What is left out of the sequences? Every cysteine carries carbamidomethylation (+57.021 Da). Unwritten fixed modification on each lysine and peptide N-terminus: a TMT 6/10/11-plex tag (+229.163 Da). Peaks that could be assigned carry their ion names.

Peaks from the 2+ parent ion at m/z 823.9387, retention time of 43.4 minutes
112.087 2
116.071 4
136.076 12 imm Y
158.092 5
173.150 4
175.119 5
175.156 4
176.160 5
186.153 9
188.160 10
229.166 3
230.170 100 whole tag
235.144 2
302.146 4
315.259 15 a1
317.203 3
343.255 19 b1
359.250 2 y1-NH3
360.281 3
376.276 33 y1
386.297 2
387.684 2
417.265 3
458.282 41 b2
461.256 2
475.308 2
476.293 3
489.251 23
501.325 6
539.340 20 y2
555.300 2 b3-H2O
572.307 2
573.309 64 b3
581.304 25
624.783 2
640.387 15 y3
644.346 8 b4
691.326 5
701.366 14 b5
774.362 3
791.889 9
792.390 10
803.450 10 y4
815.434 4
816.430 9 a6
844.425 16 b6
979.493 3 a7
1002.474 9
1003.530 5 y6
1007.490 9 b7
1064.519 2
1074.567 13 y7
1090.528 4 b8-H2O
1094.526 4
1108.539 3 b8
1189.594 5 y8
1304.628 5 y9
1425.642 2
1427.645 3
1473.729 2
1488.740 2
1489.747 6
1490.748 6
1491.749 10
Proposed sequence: LDDAGE[Methyl]YTYK (90%)
Precursor mass error: +1.4 ppm
Explained intensity: 67%
Bonds covered: 9 of 9
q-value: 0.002
Order not fixed by the main ion series: none

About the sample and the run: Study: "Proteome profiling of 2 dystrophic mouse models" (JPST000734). The material is from Mus musculus. The sample: strain: C57BL/6 background; material: tibialis anterior muscle; health: mixed: healthy and Duchenne muscular dystrophy models; multiplexed genotypes: wild type, mdx, mdx52 (3 mice each); fraction: IEF fraction 23. Protease for the digest: trypsin. Fragmentation: HCD; instrument: Q Exactive.